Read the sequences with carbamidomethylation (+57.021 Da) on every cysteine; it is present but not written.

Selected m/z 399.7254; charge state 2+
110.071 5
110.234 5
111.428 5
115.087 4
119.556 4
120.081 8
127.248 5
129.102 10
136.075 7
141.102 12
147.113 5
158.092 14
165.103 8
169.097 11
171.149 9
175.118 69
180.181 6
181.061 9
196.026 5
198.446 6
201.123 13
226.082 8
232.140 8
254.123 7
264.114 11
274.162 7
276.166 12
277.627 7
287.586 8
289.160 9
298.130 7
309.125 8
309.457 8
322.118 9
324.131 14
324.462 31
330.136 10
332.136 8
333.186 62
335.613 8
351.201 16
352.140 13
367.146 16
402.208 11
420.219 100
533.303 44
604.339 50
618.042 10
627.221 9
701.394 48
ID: PPALSGTR [near certain]
PTMs: none
Formula: C34H59N11O11
Theoretical neutral mass: 797.4396 Da
Error: -4.1 ppm
Explained intensity: 59%
Cleavages seen: 7 of 7
Protein: Ribonucleoside-diphosphate reductase subunit M2 (RRM2, P31350)
Organism: Homo sapiens
Order not shown by the fragments: none
Peaks accounted for: 420.219 is y4, 175.118 is y1, 333.186 is y3, 604.339 is y6, 701.394 is y7, 533.303 is y5, 351.201 is y7++, 158.092 is y1-NH3, 201.123 is internal-LS, 276.166 is y2, 141.102 is internal-PA-CO, 169.097 is internal-PA, 402.208 is y4-H2O

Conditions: Species sampled: Homo sapiens. These are HCD spectra.